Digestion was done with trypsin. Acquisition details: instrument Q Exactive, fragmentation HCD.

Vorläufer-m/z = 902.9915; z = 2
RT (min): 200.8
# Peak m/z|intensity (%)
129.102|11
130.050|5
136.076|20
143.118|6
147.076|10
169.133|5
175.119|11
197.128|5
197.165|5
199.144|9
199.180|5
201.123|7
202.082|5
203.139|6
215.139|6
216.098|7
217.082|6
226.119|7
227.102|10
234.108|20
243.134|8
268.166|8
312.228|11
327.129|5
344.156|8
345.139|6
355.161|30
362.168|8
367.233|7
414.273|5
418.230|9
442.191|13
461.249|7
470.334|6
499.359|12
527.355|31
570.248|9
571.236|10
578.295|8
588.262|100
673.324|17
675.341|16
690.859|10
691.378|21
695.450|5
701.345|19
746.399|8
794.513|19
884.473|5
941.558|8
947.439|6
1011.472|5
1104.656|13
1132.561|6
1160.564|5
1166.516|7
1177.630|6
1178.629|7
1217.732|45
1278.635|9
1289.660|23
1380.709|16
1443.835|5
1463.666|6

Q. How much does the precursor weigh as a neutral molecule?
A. By the relation M = (m/z − 1.00728) × 2, M is 1803.968 Da.

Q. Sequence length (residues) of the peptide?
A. 16 residues in total.

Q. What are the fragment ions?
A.
- 147.076: y1
- 234.108: y2
- 362.168: y3
- 588.262: y5
- 701.345: y6
- 1011.472: y8
- 1278.635: y11
- 414.273: b4
- 527.355: b5
- 695.450: b7
- 794.513: b8
- 1104.656: b10
- 1217.732: b11
- 1443.835: b13
- 130.050: y1-NH3
- 216.098: y2-H2O
- 217.082: y2-NH3
- 344.156: y3-H2O
- 345.139: y3-NH3
- 570.248: y5-H2O
- 571.236: y5-NH3
- 499.359: a5
- 227.102: internal PE
- 268.166: internal PAV
- 355.161: internal PEQ
- 442.191: internal PEQS
- 578.295: internal PAVFY
- 691.378: internal PAVFYL
- 136.076: immonium Y

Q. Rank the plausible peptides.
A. KVSVIPAVFYLPEQSQ
Confidence: near certain

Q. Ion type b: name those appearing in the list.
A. b4, b5, b7, b8, b10, b11 and b13.

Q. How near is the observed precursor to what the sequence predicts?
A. Error in ppm: -4.8 (calculated m/z 902.9958).

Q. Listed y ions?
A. y1, y2, y3, y5, y6, y8 and y11.

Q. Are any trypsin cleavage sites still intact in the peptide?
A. The sequence shows 1: after K1.